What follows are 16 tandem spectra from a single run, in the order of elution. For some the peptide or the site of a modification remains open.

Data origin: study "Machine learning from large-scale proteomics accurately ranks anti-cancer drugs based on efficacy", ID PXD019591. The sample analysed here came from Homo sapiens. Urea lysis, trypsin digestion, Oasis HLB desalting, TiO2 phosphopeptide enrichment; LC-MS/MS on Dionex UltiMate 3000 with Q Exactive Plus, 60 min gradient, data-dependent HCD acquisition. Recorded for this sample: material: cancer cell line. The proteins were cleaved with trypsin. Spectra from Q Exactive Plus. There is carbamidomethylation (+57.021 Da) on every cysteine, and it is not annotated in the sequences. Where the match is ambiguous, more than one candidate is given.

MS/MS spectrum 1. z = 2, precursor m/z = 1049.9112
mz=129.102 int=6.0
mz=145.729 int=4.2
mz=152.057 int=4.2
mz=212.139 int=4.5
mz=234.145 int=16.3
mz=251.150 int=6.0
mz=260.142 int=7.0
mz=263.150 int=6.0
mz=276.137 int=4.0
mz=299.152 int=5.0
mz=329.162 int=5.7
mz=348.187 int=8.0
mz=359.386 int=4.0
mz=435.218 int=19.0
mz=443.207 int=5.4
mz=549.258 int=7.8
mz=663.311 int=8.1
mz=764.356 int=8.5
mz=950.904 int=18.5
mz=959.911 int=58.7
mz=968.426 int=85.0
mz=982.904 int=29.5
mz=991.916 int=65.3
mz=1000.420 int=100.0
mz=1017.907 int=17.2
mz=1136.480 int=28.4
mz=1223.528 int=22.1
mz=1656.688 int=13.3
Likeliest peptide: KMS[+79.9663]GGSTM[+15.9949]SSGGGNTNNSNSK 75% or KM[+15.9949]S[+79.9663]GGSTMSSGGGNTNNSNSK 15%
The peaks do not settle the modification site.
Protein: LIM domain-binding protein 1 (LDB1, Q86U70)
Residues: 300-320
Explained peaks, assuming the first: [(129.102, "y1-H2O"), (234.145, "y2"), (260.142, "b2"), (329.162, "b3-H3PO4"), (348.187, "y3"), (435.218, "y4"), (443.207, "b5-H3PO4"), (549.258, "y5"), (663.311, "y6"), (764.356, "y7"), (1017.907, "parent-CH4SO++"), (1136.480, "y12"), (1223.528, "y13")]

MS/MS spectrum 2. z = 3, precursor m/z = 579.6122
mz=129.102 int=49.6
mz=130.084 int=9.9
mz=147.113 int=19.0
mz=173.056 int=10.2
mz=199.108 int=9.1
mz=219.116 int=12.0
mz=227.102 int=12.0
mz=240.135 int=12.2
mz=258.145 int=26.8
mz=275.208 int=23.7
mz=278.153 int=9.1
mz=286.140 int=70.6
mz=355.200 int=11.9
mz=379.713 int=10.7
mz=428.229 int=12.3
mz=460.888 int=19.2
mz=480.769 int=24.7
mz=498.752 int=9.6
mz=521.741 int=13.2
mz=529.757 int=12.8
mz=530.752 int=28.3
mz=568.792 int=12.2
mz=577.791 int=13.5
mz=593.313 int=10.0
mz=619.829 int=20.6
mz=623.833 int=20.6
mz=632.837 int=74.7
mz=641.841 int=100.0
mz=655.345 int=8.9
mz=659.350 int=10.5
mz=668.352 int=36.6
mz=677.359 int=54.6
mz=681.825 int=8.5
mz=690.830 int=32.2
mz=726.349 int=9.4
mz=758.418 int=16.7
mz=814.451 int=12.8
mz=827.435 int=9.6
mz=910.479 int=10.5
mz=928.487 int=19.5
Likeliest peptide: TPSRERSSSASSPEMK 70%
Explained peaks: [(129.102, "y1-H2O"), (130.084, "y1-NH3"), (147.113, "y1"), (199.108, "b2"), (258.145, "a3"), (278.153, "y2"), (286.140, "b3"), (726.349, "y13++")]

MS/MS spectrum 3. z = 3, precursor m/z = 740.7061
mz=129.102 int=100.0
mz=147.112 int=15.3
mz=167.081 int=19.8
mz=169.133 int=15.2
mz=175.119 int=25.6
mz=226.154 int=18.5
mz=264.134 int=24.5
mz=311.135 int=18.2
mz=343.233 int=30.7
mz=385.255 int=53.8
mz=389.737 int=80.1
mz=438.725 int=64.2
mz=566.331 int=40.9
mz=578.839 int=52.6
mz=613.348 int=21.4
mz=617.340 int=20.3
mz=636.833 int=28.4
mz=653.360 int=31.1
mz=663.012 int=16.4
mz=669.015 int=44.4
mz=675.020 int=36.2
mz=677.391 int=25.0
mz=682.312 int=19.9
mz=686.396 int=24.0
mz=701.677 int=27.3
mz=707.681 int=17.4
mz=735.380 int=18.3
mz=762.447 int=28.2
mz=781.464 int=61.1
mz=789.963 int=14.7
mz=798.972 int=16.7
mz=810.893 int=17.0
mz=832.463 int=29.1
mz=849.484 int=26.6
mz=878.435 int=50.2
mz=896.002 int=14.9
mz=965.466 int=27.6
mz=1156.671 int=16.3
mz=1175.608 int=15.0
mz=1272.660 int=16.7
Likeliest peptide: KSPSGPVKS[+79.9663]PPLSPVGTT[+79.9663]PVK 70% or KSPSGPVKS[+79.9663]PPLSPVGT[+79.9663]TPVK 20%
The peaks do not settle the modification site.
Protein: Ashwin (C2orf49, Q9BVC5)
Residues: 181-201
Explained peaks, assuming the first: [(129.102, "y1-H2O"), (147.112, "y1"), (343.233, "y3"), (566.331, "internal PSGPVK"), (636.833, "y12++"), (653.360, "b7"), (682.312, "y6"), (781.464, "b8"), (878.435, "y8"), (965.466, "y9"), (1175.608, "y11"), (1272.660, "y12")]

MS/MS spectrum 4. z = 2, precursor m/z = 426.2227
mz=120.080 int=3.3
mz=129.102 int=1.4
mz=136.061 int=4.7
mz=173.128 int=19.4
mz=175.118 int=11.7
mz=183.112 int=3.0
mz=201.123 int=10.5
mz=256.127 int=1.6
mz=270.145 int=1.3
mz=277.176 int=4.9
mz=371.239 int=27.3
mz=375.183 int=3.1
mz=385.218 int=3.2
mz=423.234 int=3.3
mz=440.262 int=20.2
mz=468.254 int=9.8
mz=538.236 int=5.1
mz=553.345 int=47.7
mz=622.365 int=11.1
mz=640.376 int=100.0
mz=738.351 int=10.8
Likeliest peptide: unknown

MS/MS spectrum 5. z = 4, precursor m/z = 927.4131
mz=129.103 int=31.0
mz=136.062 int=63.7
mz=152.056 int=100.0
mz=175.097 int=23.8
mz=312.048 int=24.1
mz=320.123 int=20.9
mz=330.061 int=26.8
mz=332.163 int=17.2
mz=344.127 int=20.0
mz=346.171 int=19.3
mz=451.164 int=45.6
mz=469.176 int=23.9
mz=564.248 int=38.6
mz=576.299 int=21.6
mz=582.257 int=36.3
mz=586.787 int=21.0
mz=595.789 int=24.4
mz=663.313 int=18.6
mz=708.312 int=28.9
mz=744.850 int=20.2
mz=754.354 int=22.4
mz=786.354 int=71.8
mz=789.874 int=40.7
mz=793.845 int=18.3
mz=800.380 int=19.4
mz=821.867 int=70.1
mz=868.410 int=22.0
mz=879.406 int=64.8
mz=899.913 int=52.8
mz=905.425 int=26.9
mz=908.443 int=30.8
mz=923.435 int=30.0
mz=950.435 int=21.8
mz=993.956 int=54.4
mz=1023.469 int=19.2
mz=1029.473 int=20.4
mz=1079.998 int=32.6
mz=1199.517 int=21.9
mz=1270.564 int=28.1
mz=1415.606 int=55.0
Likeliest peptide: EAGSGPARQS[+79.9663]PVAMETASTGVAGVSSAM[+15.9949]DHTFSTTSK 75% or EAGS[+79.9663]GPARQSPVAMETASTGVAGVSSAM[+15.9949]DHTFSTTSK 15%
The peaks do not settle the modification site.
Protein: Reticulon-1 (RTN1, Q16799)
Residues: 62-98
Explained peaks, assuming the first: [(129.103, "y1-H2O"), (595.789, "b13-H3PO4++"), (708.312, "y13++"), (754.354, "y7-NH3"), (786.354, "y15++"), (789.874, "y16-CH4SO++"), (821.867, "y16++"), (899.913, "y18++"), (908.443, "y8"), (923.435, "b10-H3PO4"), (950.435, "y19++"), (993.956, "y20++"), (1023.469, "y9"), (1029.473, "y21++"), (1079.998, "y22++"), (1199.517, "b12-H2O"), (1270.564, "b13-H2O"), (1415.606, "y13")]

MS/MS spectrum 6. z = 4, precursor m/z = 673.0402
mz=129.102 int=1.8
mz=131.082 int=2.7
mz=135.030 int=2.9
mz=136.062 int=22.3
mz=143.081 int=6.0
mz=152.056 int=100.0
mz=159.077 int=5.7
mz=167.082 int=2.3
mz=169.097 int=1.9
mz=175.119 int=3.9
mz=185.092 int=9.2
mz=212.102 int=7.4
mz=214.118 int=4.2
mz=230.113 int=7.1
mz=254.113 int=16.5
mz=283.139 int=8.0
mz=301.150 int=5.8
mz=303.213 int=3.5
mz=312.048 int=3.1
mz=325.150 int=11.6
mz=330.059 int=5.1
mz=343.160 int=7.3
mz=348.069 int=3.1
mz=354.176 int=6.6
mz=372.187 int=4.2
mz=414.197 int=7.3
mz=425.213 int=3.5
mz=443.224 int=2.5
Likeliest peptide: unidentified

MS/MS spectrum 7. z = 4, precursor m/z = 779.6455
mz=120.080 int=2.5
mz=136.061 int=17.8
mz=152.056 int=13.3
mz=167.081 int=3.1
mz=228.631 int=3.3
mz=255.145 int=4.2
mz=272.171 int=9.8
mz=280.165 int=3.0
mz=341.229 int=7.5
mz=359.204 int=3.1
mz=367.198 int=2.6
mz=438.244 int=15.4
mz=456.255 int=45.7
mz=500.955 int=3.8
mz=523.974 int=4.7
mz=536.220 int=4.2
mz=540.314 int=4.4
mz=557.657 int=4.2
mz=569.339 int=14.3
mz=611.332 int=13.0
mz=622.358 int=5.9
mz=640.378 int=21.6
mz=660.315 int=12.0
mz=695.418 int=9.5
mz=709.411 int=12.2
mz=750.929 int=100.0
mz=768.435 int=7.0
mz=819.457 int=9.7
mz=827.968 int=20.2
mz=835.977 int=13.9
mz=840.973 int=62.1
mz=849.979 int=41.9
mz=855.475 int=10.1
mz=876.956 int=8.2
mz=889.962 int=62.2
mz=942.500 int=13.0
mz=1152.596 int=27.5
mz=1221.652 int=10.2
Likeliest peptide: ALRPPHGPPRPGALT[+79.9663]PTPS[+79.9663]LSSQALPSPR 80%
Explained peaks: [(228.631, "y4++"), (255.145, "y2-NH3"), (272.171, "y2"), (341.229, "b3"), (359.204, "y3"), (438.244, "y4-H2O"), (456.255, "y4"), (540.314, "b10++"), (569.339, "y5"), (611.332, "y12-H3PO4++"), (640.378, "y6"), (660.315, "y12++"), (709.411, "b14++"), (750.929, "b15-H3PO4++"), (768.435, "y7"), (849.979, "b17-H3PO4++"), (889.962, "b17-H2O++"), (942.500, "y9"), (1221.652, "y12-H3PO4")]

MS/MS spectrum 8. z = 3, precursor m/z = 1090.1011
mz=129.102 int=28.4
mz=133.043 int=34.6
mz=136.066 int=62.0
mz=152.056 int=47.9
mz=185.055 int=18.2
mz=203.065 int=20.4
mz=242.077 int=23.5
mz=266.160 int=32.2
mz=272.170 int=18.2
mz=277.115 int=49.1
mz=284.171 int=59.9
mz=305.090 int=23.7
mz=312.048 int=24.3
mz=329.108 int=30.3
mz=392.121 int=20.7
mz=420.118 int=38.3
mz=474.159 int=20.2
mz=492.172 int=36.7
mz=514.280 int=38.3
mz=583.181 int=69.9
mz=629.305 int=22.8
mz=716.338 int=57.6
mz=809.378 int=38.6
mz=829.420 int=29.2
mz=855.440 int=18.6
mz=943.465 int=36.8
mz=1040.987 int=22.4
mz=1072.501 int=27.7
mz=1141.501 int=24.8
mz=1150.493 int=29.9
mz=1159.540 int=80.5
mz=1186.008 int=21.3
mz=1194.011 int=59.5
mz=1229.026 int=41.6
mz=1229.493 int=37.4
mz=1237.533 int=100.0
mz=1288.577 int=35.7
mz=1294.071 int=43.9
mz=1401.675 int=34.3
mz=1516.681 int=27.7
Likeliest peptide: none found

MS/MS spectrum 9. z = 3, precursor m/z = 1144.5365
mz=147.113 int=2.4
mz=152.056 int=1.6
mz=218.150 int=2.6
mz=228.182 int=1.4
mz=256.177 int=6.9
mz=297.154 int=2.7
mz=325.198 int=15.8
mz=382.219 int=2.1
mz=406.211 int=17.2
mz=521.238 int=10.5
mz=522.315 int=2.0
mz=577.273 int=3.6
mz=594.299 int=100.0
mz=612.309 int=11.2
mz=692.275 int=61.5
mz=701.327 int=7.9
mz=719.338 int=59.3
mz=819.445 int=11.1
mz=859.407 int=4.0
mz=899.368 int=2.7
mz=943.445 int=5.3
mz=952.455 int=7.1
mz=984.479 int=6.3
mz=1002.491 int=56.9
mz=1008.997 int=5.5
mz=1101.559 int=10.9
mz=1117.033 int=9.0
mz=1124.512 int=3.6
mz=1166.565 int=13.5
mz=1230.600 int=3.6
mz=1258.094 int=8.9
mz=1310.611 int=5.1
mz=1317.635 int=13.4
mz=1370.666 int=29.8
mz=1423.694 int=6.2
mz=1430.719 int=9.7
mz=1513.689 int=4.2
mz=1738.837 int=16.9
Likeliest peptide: no peptide assigned

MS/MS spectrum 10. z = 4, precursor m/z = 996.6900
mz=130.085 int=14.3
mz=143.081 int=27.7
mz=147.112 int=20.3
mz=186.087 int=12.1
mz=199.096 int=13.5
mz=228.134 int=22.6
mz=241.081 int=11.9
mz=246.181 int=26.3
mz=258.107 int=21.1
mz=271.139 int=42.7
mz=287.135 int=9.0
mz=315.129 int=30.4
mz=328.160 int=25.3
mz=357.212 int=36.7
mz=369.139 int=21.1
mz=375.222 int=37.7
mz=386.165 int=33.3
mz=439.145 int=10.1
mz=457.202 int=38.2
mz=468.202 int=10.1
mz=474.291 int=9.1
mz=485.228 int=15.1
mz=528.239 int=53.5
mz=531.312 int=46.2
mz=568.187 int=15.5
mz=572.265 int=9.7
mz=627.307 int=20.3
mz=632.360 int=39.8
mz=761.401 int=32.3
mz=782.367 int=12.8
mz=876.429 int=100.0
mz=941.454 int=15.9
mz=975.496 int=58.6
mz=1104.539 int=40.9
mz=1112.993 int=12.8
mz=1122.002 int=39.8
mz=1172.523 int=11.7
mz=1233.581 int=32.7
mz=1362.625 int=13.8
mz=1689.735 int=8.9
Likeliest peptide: unidentified

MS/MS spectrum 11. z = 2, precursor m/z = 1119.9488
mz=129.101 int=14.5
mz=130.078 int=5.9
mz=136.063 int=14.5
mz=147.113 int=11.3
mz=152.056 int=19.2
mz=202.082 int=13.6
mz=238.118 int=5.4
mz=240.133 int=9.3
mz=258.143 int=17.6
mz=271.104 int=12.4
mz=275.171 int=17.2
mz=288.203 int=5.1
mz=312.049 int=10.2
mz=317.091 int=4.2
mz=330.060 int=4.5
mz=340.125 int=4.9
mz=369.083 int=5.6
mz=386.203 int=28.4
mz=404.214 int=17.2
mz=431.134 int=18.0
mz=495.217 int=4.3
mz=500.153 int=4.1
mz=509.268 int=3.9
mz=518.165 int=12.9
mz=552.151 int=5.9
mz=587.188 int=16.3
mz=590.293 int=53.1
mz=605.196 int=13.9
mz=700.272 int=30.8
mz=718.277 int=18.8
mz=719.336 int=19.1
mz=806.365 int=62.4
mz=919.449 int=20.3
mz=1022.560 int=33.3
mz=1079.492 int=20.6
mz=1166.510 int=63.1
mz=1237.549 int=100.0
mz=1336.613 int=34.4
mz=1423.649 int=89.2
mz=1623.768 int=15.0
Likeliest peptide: SNS[+79.9663]CSSISVASCISEWEQK 80% or SNSCS[+79.9663]SISVASCISEWEQK 5%
The peaks do not settle the modification site.
Protein: Kinesin-like protein KIF23 (KIF23, Q02241)
Residues: 714-732
Explained peaks, assuming the first: [(129.101, "y1-H2O"), (147.113, "y1"), (202.082, "b2"), (258.143, "y2-NH3"), (271.104, "b3-H3PO4"), (275.171, "y2"), (369.083, "b3"), (386.203, "y3-H2O"), (404.214, "y3"), (431.134, "b4-H3PO4"), (518.165, "b5-H3PO4"), (590.293, "y4"), (605.196, "b6-H3PO4"), (718.277, "b7-H3PO4"), (719.336, "y5"), (806.365, "y6"), (919.449, "y7"), (1166.510, "y9"), (1237.549, "y10"), (1336.613, "y11"), (1423.649, "y12"), (1623.768, "y14")]

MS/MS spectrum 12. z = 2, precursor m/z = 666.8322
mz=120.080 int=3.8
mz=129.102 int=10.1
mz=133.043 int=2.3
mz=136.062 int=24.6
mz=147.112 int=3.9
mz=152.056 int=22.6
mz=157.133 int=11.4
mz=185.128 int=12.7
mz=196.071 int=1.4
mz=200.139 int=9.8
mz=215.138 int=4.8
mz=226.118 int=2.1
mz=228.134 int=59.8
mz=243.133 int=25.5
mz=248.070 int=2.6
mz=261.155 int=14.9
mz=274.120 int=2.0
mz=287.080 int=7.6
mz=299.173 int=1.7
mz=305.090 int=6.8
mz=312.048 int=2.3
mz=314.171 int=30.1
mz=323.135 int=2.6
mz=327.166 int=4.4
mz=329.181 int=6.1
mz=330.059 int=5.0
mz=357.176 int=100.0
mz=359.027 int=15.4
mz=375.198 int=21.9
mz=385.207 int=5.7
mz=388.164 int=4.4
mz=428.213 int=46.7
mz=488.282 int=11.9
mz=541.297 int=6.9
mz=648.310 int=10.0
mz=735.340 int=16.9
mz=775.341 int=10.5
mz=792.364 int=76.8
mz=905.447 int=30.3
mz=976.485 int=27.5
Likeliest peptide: no peptide assigned

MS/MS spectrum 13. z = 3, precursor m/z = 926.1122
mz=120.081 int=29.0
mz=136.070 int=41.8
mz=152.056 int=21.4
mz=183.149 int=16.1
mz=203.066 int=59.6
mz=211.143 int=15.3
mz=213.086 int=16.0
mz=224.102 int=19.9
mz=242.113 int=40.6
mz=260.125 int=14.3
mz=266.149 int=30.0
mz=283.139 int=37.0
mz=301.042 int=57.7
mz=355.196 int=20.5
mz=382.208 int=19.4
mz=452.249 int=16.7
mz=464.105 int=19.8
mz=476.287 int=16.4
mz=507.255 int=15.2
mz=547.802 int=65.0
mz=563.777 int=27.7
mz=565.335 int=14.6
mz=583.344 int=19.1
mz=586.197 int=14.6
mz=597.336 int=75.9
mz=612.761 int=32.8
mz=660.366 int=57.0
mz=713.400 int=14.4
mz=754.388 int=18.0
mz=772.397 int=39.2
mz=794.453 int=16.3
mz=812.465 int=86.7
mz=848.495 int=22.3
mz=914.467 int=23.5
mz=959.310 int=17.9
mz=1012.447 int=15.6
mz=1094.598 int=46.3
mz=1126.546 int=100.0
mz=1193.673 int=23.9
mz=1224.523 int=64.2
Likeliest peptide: unidentified

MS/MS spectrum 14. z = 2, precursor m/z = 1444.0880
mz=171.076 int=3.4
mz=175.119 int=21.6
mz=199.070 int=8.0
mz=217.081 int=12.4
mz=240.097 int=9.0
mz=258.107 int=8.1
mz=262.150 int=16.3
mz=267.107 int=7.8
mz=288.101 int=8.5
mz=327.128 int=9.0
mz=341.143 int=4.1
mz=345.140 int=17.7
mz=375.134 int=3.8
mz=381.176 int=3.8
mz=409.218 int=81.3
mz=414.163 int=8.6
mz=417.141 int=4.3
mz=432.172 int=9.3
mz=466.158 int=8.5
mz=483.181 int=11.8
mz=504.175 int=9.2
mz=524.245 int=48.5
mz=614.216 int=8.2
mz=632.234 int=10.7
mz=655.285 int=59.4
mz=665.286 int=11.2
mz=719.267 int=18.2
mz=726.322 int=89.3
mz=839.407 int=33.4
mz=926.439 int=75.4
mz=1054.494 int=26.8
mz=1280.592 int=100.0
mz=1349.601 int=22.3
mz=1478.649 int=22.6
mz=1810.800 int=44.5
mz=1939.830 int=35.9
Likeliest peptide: SEQSSMSIEFGQES[+79.9663]PEQSLAMDFSR 99%
Modifications: phosphorylation on S14
Bond coverage: 13 of 24
Protein: Microtubule-associated protein 1B (MAP1B, P46821)
Residues: 1640-1664
Order taken from the database: S1-E2, S5-S14, P15-E16
Explained peaks: [(175.119, "y1"), (199.070, "b2-H2O"), (217.081, "b2"), (240.097, "internal EQ-H2O"), (258.107, "internal EQ"), (262.150, "y2"), (327.128, "b3-H2O"), (345.140, "b3"), (409.218, "y3"), (414.163, "b4-H2O"), (432.172, "b4"), (524.245, "y4"), (632.234, "b6-H2O"), (655.285, "y5"), (719.267, "b7-H2O"), (726.322, "y6"), (839.407, "y7"), (926.439, "y8"), (1054.494, "y9"), (1280.592, "y11"), (1349.601, "y12-H3PO4"), (1478.649, "y13-H3PO4"), (1810.800, "y16-H3PO4"), (1939.830, "y17-H3PO4")]

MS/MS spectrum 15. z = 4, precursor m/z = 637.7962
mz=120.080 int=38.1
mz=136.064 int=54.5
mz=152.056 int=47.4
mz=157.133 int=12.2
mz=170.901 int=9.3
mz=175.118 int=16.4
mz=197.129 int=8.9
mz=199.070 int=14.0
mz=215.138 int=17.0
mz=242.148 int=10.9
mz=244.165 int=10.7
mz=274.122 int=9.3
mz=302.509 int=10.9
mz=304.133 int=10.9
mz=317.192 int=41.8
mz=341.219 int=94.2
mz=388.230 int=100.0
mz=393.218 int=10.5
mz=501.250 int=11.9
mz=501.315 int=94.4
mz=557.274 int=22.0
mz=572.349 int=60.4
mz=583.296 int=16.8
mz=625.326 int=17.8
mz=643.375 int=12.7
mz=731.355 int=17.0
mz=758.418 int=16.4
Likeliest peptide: LS[+79.9663]AITMALQYGSESEEDAALAAAR 50% or LSAITMALQY[+79.9663]GSESEEDAALAAAR 10% or LSAIT[+79.9663]MALQYGSESEEDAALAAAR 10% or LSAITMALQYGSES[+79.9663]EEDAALAAAR 5%
The peaks do not settle the modification site.
Protein: Protein polybromo-1 (PBRM1, Q86U86)
Residues: 342-365
Explained peaks, assuming the first: [(175.118, "y1"), (197.129, "internal IT-H2O"), (215.138, "internal IT"), (242.148, "internal LQ"), (304.133, "internal TMA"), (317.192, "y3"), (388.230, "y4"), (501.315, "y5"), (572.349, "y6"), (758.418, "y8")]

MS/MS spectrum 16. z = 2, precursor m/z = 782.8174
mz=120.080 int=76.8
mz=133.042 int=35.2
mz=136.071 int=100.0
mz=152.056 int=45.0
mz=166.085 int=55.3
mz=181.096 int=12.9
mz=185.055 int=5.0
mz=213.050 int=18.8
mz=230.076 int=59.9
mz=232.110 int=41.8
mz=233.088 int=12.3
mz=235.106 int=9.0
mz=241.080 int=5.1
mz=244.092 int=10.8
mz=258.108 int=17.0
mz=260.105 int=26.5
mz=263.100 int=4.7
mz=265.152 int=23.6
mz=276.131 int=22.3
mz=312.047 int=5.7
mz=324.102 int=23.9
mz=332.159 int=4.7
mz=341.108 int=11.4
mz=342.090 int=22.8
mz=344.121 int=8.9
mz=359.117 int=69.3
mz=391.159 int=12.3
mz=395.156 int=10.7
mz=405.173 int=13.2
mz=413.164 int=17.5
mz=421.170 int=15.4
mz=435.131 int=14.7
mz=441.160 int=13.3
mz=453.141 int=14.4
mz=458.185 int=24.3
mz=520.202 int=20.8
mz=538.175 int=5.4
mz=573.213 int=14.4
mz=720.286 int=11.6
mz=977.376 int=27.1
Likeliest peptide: not identified